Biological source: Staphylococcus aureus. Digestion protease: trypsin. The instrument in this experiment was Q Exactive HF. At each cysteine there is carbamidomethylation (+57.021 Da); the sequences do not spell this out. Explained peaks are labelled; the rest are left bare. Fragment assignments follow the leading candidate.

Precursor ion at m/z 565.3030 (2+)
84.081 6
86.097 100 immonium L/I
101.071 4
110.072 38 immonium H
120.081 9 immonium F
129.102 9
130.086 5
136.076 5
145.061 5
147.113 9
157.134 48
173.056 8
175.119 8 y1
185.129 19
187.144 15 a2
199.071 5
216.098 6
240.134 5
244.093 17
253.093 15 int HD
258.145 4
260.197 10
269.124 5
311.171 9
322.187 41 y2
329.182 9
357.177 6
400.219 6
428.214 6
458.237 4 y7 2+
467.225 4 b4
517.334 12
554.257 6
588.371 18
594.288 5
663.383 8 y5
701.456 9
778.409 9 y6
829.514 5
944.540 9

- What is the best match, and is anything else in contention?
  1. TIHDILDFR, probability 99%

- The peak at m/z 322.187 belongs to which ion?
  Identity of m/z 322.187: y2 - the last 2 residues (FR), charge 1+.